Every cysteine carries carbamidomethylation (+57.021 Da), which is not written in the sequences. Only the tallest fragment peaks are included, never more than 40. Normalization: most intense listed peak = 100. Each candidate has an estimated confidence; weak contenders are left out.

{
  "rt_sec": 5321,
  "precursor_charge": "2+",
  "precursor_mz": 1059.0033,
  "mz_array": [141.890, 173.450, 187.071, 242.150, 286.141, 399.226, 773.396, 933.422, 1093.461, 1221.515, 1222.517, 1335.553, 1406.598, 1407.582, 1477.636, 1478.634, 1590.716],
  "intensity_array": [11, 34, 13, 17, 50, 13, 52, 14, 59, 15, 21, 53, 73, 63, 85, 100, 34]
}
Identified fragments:
ion	m/z
y12 isotope	1478.634
y12	1477.636
y11	1406.598
y8	1093.461
y10	1335.553
y6	773.396
b3	286.141
y13	1590.716
y9 isotope	1222.517
int LQ	242.150
y9	1221.515
y7	933.422
b2	187.071
b4	399.226
Putative peptide: GEVLQIAANQCCPECVLR
Confidence: 99%
Lower-ranked matches: n/a
Formula: C86H145N27O29S3
Calculated monoisotopic mass: 2115.9864 Da
Mass error: +2.7 ppm
Bond coverage: 11 of 17
From protein: Extracellular matrix organizing protein FRAS1 (FRAS1, Q86XX4)
Organism: Homo sapiens
Neutral mass: 2115.992 Da

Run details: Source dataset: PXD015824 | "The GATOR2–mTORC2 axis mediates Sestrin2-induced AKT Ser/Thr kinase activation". Origin (species): Homo sapiens. HepG2 lysates (CHAPS buffer) Flag-bead pull-down, on-bead reduction, alkylation, trypsin digestion, C18 desalting; nano-LC on 50 cm PepMap C18, 180 min gradient; Orbitrap Fusion, data-dependent CID MS/MS, top speed. Peptides were produced with trypsin as the protease. Instrument: Orbitrap Fusion, HCD.